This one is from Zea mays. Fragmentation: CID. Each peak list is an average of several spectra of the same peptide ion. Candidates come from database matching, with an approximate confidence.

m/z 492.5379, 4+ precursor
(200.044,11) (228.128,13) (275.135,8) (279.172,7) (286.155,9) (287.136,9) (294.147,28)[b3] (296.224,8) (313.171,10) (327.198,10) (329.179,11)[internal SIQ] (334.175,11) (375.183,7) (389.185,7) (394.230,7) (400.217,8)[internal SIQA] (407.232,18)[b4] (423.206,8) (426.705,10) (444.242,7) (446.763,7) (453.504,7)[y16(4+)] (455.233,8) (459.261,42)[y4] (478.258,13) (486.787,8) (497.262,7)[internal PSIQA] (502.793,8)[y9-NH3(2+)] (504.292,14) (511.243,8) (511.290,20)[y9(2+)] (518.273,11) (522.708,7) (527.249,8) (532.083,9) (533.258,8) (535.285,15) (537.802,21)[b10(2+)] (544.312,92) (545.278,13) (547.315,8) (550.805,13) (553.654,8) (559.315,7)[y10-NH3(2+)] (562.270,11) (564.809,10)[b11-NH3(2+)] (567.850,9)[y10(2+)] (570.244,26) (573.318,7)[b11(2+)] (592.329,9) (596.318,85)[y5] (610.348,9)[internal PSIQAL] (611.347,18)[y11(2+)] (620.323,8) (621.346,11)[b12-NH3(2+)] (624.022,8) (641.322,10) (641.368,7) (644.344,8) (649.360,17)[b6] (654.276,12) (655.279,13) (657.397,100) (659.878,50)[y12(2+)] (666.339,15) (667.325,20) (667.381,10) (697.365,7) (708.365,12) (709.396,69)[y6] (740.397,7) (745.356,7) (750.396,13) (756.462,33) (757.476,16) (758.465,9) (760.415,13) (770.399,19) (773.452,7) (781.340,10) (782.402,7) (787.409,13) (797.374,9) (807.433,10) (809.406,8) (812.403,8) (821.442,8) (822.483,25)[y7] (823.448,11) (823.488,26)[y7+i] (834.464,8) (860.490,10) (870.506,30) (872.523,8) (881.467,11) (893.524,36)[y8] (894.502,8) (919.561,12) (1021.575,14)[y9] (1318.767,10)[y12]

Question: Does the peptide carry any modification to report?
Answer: No.

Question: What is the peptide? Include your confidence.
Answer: VGHLNKPSIQALIHGLNR
Reliability: 99%
Alternatives: n/a